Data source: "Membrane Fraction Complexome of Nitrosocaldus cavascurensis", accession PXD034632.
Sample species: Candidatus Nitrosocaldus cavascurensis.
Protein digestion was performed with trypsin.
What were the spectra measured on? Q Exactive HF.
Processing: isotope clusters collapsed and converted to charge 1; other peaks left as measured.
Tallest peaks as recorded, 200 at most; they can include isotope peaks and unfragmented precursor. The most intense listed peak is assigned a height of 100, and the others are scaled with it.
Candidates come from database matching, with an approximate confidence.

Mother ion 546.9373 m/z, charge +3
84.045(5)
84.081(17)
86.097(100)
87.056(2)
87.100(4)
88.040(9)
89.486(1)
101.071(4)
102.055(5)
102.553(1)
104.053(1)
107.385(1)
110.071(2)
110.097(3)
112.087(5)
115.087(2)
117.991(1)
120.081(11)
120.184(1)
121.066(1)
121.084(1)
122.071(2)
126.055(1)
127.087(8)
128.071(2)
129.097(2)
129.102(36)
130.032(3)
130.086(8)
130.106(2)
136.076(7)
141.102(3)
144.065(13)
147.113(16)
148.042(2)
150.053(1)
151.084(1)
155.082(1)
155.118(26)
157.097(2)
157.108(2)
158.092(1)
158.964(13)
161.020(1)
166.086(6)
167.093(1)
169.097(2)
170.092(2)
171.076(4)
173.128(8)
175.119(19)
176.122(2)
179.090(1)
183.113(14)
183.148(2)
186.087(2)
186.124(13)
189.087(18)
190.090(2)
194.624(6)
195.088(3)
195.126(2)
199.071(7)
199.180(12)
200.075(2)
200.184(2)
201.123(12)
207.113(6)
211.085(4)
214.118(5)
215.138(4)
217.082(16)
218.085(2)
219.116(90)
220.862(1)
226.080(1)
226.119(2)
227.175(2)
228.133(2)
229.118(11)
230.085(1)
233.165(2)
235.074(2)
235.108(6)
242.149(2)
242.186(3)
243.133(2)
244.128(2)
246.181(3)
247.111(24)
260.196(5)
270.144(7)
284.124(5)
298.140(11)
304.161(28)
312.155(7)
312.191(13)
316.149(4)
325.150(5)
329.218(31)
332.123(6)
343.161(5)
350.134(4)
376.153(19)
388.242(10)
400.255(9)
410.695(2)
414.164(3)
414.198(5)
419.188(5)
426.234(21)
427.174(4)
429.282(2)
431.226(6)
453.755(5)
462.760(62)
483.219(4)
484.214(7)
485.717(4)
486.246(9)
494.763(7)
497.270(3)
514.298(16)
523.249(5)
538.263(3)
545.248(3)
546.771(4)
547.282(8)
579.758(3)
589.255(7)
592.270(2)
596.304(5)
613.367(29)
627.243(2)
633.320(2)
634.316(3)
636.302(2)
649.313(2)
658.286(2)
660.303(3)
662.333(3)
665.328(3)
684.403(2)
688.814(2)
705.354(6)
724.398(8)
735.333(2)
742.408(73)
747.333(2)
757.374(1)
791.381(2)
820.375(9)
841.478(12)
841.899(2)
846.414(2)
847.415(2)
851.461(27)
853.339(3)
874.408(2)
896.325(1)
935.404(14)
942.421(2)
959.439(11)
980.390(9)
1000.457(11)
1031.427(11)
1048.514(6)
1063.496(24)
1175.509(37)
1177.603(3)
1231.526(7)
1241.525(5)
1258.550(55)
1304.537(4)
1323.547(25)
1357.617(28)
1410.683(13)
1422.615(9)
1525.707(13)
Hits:
1. LDSFIKDDASKDER, very high, 99%
Formula: C69H111N19O27
Calculated mass: 1637.7897 Da
Precursor mass error: +0.2 ppm
Matched intensity: 23%
Bond coverage: 11 of 13
Taxon: Candidatus Nitrosocaldus
Fragment matches: 84.045 = E-H2O immonium | 84.081 = K-NH3 immonium | 86.097 = L/I immonium | 87.100 = L/I immonium 13C | 88.040 = D immonium | 102.055 = E immonium | 112.087 = R-NH3 immonium | 120.081 = F immonium | 121.084 = F immonium 13C | 157.108 = y1-H2O | 158.092 = y1-NH3 | 175.119 = y1 | 176.122 = y1 13C | 201.123 = a2 | 229.118 = b2 | 298.140 = b3-H2O | 304.161 = y2 | 316.149 = b3 | 332.123 = int DSF-H2O | 350.134 = int DSF | 410.695 = y7++ | 419.188 = y3 | 523.249 = y9-H2O++ | 634.316 = y5 | 662.333 = y11++ | 705.354 = y6 | 820.375 = y7 | 935.404 = y8 | 1063.496 = y9 | 1410.683 = y12 | 1525.707 = y13